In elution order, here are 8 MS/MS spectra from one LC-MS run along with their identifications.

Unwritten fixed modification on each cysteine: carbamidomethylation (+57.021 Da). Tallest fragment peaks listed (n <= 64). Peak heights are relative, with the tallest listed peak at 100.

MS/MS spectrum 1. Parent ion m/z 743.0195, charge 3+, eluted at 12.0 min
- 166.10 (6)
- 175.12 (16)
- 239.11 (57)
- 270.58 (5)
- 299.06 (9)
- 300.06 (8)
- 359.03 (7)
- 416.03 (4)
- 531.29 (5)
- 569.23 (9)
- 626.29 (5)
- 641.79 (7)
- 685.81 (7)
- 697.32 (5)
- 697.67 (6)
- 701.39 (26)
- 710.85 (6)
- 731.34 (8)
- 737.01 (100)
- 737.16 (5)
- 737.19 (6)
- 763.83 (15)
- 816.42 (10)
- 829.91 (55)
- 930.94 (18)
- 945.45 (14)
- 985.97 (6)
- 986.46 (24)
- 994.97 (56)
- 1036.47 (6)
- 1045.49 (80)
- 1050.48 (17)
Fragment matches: 175.12 is y1+ +R; 531.29 is y4+ +LNE; 701.39 is y6+ +VA; 816.42 is y7+ +D; 945.45 is y8+ +E; 829.91 is y14++; 930.94 is y16++ +SD; 994.97 is y17++ +Q; 1045.49 is y18++ +T; 239.11 is b2+ +HT; 569.23 is b5+ +QSD; 641.79 is b11++; 763.83 is b13++ +ED; 985.97 is y17-H2O++; 986.46 is y17-NH3++; 697.32 is b12-H2O++; 737.01 is precursor-H2O+++
Possible peptides:
  HTQSDNRNNSKEDVALNER (99%)

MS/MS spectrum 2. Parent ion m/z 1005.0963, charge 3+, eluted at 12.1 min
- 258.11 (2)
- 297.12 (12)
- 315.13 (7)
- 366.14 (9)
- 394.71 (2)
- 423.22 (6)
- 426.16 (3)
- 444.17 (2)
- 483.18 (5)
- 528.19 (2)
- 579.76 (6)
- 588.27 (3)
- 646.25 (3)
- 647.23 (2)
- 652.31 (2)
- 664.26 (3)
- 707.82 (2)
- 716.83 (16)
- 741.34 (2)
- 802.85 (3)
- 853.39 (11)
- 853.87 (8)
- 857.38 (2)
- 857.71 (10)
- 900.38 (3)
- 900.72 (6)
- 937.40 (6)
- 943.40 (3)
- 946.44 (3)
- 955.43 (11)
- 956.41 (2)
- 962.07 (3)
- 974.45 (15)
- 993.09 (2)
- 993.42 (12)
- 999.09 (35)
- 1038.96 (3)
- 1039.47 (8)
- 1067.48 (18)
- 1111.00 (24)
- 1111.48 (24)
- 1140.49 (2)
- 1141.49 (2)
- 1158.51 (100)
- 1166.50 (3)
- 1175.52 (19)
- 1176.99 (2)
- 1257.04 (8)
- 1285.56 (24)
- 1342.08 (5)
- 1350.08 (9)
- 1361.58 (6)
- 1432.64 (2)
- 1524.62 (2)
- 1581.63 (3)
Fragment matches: 394.71 is y7++; 423.22 is y8++ +G; 588.27 is y12++; 652.31 is y13++ +Q; 1432.64 is y14+ +E; 716.83 is y14++; 802.85 is y16++ +GD; 853.39 is y17++ +T; 974.45 is y20++ +GGK; 1038.96 is y21++ +E; 1067.48 is y22++ +G; 1111.00 is y23++ +S; 1175.52 is y24++ +E; 1257.04 is y25++ +Y; 1285.56 is y26++ +G; 1350.08 is y27++ +E; 315.13 is b3+ +EGQ; 444.17 is b4+ +E; 664.26 is b6+ +GY; 1581.63 is b16+; 1158.51 is y12-NH3+; 579.76 is y12-NH3++; 707.82 is y14-H2O++; 1166.50 is y24-H2O++; 297.12 is b3-H2O+; 426.16 is b4-H2O+; 483.18 is b5-H2O+; 646.25 is b6-H2O+; 647.23 is b6-NH3+; 999.09 is precursor-H2O+++; 258.11 is internal-QE; 1039.47 is y21++ M+1
Possible peptides:
  EGQEGYESGEGGKTGDEQSGGEGGGSQQRR (99%)

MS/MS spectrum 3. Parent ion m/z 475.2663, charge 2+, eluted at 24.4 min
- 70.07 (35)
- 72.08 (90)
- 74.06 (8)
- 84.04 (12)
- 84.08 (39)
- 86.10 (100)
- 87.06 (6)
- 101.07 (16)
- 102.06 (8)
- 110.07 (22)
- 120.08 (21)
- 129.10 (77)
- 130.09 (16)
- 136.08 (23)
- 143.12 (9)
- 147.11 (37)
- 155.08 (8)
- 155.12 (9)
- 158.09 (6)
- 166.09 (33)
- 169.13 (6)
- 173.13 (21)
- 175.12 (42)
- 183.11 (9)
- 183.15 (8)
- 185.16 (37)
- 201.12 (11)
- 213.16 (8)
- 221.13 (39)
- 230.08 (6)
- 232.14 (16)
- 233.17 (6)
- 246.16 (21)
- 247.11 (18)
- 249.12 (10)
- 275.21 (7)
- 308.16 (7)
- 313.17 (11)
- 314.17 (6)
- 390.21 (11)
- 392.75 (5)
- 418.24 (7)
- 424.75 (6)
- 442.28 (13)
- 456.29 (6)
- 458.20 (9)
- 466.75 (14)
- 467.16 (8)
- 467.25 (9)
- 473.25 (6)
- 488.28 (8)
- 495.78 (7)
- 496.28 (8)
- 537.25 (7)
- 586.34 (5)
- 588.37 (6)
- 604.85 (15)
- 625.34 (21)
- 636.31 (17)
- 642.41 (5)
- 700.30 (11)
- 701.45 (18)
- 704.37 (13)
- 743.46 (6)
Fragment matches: 175.12 is y1+ +R; 246.16 is y2+ +A; 488.28 is y4+ +EL; 625.34 is y5+ +H; 313.17 is y5++; 418.24 is y7++ +PL; 704.37 is b6+; 158.09 is y1-NH3+; 308.16 is b3-NH3+; 87.06 is a1+; 466.75 is precursor-NH3++; 314.17 is internal-ELA; 70.07 is Imm-P; 84.04 is Imm-E-H2O; 86.10 is Imm-L/I; 102.06 is Imm-E; 110.07 is Imm-H
Possible peptides:
  NPLHELAR (99%)

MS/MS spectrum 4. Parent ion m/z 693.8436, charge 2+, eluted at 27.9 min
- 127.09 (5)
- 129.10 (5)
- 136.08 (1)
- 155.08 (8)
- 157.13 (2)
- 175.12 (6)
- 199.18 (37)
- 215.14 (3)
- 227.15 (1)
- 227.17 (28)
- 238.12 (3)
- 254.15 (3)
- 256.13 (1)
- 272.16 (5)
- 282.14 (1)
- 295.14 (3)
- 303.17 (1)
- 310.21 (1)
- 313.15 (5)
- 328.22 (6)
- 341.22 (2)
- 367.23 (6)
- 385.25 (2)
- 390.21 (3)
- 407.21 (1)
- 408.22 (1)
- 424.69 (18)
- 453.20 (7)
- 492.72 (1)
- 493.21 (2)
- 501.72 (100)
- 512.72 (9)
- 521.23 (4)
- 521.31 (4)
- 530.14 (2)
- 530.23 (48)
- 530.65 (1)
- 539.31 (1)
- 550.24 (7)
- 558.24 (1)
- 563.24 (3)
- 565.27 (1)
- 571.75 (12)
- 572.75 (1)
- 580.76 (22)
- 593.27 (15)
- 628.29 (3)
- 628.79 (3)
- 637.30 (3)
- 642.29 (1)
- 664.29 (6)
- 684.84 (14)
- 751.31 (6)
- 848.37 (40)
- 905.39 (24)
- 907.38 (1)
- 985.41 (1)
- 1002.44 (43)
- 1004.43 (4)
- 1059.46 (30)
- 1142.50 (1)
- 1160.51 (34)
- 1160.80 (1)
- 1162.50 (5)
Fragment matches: 175.12 is y1+ +R; 303.17 is y2+ +Q; 390.21 is y3+ +S; 550.24 is y4+ +C; 664.29 is y5+ +N; 751.31 is y6+ +S; 848.37 is y7+ +P; 424.69 is y7++; 905.39 is y8+ +G; 453.20 is y8++; 1002.44 is y9+ +P; 501.72 is y9++; 1059.46 is y10+ +G; 530.23 is y10++; 1160.51 is y11+ +T; 580.76 is y11++; 637.30 is y12++ +L; 227.17 is b2+ +LL; 328.22 is b3+ +T; 385.25 is b4+ +G; 539.31 is b6+ +PG; 985.41 is y9-NH3+; 492.72 is y9-H2O++; 493.21 is y9-NH3++; 521.23 is y10-H2O++; 1142.50 is y11-H2O+; 571.75 is y11-H2O++; 628.29 is y12-H2O++; 628.79 is y12-NH3++; 310.21 is b3-H2O+; 367.23 is b4-H2O+; 521.31 is b6-H2O+; 199.18 is a2+; 684.84 is precursor-H2O++; 127.09 is internal-GP-CO; 155.08 is internal-GP; 215.14 is internal-LT; 238.12 is internal-TGP-H2O; 254.15 is internal-LTG-H2O; 256.13 is internal-TGP; 272.16 is internal-LTG; 313.15 is internal-TGPG
Possible peptides:
  LLTGPGPSNCSQR (90%)
  ILTGPGPSNCSQR (10%)

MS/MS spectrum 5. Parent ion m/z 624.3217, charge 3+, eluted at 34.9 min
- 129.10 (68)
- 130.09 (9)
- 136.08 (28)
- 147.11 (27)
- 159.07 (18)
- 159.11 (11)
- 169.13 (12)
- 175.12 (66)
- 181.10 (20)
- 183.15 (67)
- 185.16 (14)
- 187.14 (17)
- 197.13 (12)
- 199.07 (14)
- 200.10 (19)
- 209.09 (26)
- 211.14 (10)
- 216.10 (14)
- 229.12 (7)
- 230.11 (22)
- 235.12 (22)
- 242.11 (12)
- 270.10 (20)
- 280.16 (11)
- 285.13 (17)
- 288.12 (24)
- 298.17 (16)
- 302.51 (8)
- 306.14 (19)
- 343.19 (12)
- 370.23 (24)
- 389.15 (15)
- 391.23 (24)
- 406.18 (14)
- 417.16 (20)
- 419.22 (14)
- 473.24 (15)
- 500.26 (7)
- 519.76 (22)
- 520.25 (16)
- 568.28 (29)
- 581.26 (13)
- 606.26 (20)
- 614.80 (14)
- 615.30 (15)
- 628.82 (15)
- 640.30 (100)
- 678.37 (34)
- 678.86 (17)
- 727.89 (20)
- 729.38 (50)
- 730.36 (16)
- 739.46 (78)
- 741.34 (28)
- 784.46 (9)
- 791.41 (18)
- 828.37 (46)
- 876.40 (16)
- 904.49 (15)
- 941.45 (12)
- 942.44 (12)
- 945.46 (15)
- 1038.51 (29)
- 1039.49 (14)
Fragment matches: 175.12 is y1+ +R; 739.46 is y6+; 370.23 is y6++; 628.82 is y11++; 678.37 is y12++ +V; 288.12 is b3+ +(+42.01)-SSA; 417.16 is b4+ +E; 615.30 is b6+ +VV; 199.07 is b2-H2O+; 270.10 is b3-H2O+
Possible peptides:
  (+42.01)-SSAEVVESSVDPPNKKR (90%)

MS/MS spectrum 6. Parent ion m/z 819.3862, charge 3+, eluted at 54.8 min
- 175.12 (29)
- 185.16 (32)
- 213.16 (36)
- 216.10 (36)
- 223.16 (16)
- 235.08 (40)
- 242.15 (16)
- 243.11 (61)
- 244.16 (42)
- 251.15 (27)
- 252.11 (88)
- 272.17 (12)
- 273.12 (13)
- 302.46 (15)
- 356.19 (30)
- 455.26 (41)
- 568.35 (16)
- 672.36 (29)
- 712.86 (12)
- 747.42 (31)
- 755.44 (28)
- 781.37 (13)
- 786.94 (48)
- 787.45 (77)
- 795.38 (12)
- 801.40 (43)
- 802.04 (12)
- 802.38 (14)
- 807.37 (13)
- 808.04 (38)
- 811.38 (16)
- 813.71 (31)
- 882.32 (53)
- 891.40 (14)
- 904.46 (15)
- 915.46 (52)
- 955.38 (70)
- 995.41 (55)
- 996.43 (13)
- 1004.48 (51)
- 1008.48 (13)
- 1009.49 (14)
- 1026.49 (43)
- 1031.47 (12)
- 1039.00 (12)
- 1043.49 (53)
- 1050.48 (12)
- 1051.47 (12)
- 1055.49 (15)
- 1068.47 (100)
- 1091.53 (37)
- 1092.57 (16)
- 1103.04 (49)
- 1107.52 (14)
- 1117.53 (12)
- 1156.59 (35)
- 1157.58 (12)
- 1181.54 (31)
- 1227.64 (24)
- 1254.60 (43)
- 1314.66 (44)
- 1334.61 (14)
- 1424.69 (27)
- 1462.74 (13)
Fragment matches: 244.16 is y2+ +PK; 672.36 is y6+; 801.40 is y7+ +E; 915.46 is y8+ +N; 1043.49 is y9+ +Q; 1156.59 is y10+ +L; 1227.64 is y11+ +A; 1314.66 is y12+ +S; 1039.00 is y19++; 1103.04 is y21++ +GA; 781.37 is y22+++ +H; 252.11 is b2+ +NH; 882.32 is b9+; 995.41 is b10+ +L; 1026.49 is y9-NH3+; 235.08 is b2-NH3+; 813.71 is precursor-NH3+++; 273.12 is internal-ANS; 356.19 is internal-LQN
Possible peptides:
  NHGAANSDDLFSALQNEAKDNPK (99%)
Likely co-fragmented peptide: VINQILTEM(+15.99)DGMGAK [z=2] - 213.16 is b2+; 455.26 is b4+; 568.35 is b5+; 955.38 is y9+; 1181.54 is y11+

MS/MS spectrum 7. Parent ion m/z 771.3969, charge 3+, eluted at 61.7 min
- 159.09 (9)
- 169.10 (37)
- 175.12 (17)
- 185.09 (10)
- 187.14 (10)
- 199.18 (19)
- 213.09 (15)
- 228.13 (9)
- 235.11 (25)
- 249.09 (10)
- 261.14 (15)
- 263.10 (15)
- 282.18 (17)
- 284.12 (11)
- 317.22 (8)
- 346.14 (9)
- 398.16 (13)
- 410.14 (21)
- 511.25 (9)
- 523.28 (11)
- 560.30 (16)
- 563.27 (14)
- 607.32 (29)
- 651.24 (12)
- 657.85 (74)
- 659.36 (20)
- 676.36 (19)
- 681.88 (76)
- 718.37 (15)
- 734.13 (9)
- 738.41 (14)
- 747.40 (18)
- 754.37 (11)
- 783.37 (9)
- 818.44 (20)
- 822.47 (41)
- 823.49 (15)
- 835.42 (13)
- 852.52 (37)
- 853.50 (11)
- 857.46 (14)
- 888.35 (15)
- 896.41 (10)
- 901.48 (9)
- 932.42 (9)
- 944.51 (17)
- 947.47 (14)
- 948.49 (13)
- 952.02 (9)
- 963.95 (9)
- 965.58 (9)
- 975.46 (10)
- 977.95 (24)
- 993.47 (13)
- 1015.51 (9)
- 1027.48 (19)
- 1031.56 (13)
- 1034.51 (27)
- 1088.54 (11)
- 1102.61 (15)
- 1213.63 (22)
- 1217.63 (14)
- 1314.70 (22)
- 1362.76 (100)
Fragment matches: 852.52 is y7+; 965.58 is y8+ +L; 1362.76 is y12+; 681.88 is y12++; 738.41 is y13++ +I; 822.47 is y15++ +PA; 952.02 is y18++ +TGT; 263.10 is b2+ +DF; 410.14 is b3+ +M(+15.99); 651.24 is b6-H2O+; 932.42 is b9-H2O+; 235.11 is a2+; 282.18 is internal-PAI; 398.16 is internal-PGNE; 511.25 is internal-PGNEL
Possible peptides:
  DFM(+15.99)TGTPAIPGNELPMHVIKK (90%)

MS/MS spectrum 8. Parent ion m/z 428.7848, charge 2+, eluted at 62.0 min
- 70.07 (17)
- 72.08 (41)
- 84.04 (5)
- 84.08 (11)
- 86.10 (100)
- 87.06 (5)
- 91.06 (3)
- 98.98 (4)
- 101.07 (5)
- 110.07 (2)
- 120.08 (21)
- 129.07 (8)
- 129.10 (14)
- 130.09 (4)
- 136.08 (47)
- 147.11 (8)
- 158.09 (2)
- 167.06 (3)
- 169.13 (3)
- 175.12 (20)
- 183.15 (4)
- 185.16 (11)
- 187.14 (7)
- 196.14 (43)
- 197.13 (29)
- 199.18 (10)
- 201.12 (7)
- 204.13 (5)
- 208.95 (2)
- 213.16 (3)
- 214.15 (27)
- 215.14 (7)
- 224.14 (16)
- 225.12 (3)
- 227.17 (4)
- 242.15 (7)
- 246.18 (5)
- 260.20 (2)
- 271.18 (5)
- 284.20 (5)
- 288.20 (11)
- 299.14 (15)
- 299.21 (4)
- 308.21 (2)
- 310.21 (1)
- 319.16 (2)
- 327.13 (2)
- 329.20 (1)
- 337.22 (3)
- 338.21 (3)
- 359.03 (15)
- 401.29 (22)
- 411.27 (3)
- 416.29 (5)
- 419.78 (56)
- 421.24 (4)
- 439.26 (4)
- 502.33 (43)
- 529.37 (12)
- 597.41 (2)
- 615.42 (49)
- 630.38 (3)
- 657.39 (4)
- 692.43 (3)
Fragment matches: 175.12 is y1+ +R; 288.20 is y2+ +L; 401.29 is y3+ +L; 502.33 is y4+ +T; 615.42 is y5+ +L; 308.21 is y5++; 242.15 is b2+ +QI; 158.09 is y1-NH3+; 271.18 is y2-NH3+; 597.41 is y5-H2O+; 299.21 is y5-H2O++; 224.14 is b2-H2O+; 225.12 is b2-NH3+; 337.22 is b3-H2O+; 338.21 is b3-NH3+; 439.26 is b4-NH3+; 101.07 is a1+; 214.15 is a2+; 419.78 is precursor-H2O++; 187.14 is internal-LT-CO; 197.13 is internal-LT-H2O; 199.18 is internal-IL-CO; 215.14 is internal-LT; 227.17 is internal-IL; 84.04 is Imm-Q-NH3; 86.10 is Imm-L/I
Possible peptides:
  QILTLLR (99%)

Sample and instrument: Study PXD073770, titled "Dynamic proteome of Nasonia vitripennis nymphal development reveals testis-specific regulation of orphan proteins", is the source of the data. organism=Nasonia vitripennis. Proteins were subjected to digestion with trypsin. Tandem mass spectra were obtained on Q Exactive HF.